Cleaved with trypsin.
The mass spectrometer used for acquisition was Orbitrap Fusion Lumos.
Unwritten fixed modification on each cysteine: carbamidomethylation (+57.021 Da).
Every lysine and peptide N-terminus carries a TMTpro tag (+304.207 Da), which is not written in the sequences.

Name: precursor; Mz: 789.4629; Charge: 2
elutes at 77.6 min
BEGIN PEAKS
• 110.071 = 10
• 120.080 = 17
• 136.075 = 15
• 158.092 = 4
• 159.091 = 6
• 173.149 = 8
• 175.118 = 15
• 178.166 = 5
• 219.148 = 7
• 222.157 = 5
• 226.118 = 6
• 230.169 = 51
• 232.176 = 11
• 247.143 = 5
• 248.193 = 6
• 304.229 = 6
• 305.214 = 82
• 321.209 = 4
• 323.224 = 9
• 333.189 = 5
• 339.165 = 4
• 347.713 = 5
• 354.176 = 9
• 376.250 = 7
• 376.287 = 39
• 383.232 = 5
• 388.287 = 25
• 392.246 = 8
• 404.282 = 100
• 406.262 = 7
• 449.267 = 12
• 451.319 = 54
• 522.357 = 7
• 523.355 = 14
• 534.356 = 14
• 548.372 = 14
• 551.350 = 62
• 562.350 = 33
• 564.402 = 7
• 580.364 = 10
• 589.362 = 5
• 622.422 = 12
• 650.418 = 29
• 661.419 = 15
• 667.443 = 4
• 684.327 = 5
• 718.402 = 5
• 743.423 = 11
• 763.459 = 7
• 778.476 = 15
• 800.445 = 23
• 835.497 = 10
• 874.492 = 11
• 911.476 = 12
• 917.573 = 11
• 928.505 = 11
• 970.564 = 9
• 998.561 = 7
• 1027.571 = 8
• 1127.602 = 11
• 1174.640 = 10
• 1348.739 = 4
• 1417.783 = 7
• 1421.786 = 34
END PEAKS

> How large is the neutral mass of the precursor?
Taking the proton mass 1.00728 off the m/z and then multiplying by 2 gives 1576.911 Da.

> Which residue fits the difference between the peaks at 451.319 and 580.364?
The residue mass of glutamate (E) is 129.043, which matches the gap of 129.045.

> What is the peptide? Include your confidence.
1. VFVQGYEK (0.99)

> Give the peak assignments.
120.080 -> Imm-F, 136.075 -> Imm-Y, 219.148 -> int. FV-CO, 247.143 -> int. FV, 305.214 -> tag ion, 376.287 -> a1, 404.282 -> b1, 451.319 -> y1, 523.355 -> a2, 551.350 -> b2, 562.350 -> y2-H2O, 580.364 -> y2, 622.422 -> a3, 650.418 -> b3, 743.423 -> y3, 778.476 -> b4, 800.445 -> y4, 835.497 -> b5, 911.476 -> y5-NH3, 928.505 -> y5, 970.564 -> a6, 998.561 -> b6, 1027.571 -> y6, 1127.602 -> b7, 1174.640 -> y7

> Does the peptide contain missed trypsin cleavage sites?
None present.